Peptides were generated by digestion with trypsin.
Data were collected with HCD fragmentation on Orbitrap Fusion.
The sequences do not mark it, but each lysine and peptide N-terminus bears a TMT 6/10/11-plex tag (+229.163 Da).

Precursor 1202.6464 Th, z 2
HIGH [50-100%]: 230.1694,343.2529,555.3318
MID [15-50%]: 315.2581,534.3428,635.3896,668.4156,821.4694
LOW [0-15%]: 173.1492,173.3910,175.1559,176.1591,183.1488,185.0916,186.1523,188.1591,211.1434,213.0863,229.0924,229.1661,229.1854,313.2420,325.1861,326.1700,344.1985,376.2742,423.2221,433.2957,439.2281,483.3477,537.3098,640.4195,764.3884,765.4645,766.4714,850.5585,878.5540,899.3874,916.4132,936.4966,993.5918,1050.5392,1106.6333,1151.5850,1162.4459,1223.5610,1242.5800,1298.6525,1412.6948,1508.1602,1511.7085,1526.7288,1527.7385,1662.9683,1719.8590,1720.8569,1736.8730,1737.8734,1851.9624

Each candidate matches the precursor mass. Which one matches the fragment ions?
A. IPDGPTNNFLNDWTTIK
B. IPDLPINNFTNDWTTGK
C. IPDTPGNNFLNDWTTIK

Candidate B: IPDLPINNFTNDWTTGK. Matches (b and y ions) = 4 for A, 18 for B and 4 for C.

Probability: 99%
Identified fragments: 183.15 internal-LP-CO, 185.09 internal-PD-CO, 211.14 internal-LP, 213.09 internal-PD, 229.09 internal-NN, 230.17 tag ion, 315.26 a1, 325.19 internal-PIN, 326.17 internal-PDL, 343.25 b1, 376.27 y1, 423.22 internal-PDLP, 433.30 y2, 439.23 internal-PINN, 534.34 y3, 555.33 b3, 635.39 y4, 640.42 a4, 668.42 b4, 765.46 b5, 821.47 y5, 850.56 a6, 878.55 b6, 936.50 y6, 1050.54 y7, 1106.63 b8, 1151.59 y8, 1298.65 y9, 1412.69 y10, 1526.73 y11, 1527.74 y11 iso1, 1719.86 y13-NH3, 1720.86 y13-NH3 iso1, 1736.87 y13, 1737.87 y13 iso1